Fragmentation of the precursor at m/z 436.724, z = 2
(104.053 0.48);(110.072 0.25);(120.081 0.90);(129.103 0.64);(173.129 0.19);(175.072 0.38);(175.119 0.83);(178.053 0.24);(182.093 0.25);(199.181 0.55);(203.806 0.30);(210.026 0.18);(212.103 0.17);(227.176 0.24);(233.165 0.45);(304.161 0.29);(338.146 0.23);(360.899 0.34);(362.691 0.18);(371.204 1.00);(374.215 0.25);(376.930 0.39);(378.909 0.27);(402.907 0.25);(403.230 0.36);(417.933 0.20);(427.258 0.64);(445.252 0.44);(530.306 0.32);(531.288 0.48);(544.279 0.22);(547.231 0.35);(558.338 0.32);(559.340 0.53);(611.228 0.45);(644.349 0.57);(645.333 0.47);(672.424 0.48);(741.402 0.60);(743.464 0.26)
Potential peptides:
1. MPNLQNR, probability 95%
Modifications: none
Calculated mass: 871.4334 Da
Intensity explained: 25%
Organism: Homo sapiens
Neutral mass: 871.433 Da
Interpreted peaks:
M immonium 104.053
y1 175.119
y6-NH3^2 362.691
y6^2 371.204
y4 530.306
y5 644.349
y6 741.402

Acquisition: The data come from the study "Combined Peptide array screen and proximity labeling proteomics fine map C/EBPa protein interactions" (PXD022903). In terms of species, the sample is from Homo sapiens. Conditions of this sample: strain: NB4; material: cells; extract: neutravidin pulldown of biotinylated proteins; method: BioID, label-free DDA, Q Exactive HF-X. The peptides result from digestion with trypsin. Precursors were fragmented using HCD.